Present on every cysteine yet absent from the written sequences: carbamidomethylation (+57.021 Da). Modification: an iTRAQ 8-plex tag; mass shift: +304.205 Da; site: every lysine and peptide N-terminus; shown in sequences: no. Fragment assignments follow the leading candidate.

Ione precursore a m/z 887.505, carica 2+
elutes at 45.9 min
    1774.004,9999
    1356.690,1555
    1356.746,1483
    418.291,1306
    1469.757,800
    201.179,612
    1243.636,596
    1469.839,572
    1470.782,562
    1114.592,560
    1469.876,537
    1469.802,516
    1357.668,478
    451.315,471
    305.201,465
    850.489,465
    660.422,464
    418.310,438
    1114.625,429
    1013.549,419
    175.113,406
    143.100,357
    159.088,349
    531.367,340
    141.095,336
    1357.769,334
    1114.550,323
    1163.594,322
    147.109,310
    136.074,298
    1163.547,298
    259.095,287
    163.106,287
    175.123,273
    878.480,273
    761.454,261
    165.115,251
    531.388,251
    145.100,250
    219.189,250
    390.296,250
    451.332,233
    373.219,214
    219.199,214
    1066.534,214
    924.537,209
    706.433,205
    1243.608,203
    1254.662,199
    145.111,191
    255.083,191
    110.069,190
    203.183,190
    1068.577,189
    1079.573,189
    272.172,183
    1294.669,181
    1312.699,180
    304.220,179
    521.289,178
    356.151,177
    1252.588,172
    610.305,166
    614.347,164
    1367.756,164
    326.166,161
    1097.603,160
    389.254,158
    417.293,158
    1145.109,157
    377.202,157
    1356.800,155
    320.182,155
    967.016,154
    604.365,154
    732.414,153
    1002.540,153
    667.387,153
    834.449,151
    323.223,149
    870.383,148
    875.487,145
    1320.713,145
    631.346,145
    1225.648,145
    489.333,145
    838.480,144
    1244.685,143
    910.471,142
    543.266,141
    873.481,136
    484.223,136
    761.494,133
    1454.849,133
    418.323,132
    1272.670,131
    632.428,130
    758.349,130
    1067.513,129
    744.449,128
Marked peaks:
- 389.25: y3 +ITR
- 706.43: y6 +GFL
- 850.49: y8 +GS
- 1013.55: y9 +Y
- 1114.59: y10 +T
- 1243.64: y11 +E
- 1356.69: y12 +L
- 418.29: b1 +I
- 531.39: b2 +L
- 660.42: b3 +E
- 924.54: b5 +TY
- 1068.58: b7 +GS
- 1272.67: b9 +GF
- 1254.66: b9-H2O
- 1367.76: b10-H2O
- 390.30: a1
- 632.43: a3
- 1244.69: a9
- 1774.00: prec
- 136.07: Y immonium
Best candidate: ILETYGSGFLITR - 99%
Mods: only the fixed ones
Formula: C75[13C]7H132N19[15N]O23
Explained intensity: 46%
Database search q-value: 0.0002
From protein: Aminopeptidase (Ahy_A07g033251, A0A445C8Y0)
Residues: 820-832
Species: Arachis hypogaea
Stretches of unproven order: G6-S7, G8-F9, I11-R13

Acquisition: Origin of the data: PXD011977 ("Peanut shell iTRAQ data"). The sample originates from Arachis hypogaea. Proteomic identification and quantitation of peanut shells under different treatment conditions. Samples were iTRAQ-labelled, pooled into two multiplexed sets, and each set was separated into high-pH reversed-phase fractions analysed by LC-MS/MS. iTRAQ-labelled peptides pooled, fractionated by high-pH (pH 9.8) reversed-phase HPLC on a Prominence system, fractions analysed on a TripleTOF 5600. Recorded for this sample: run type: fraction series; material: shell; extract: high-pH reversed-phase peptide fraction; itraq channels: mixed treatment conditions. Cleaved with trypsin. Mass spectrometer: TripleTOF 5600.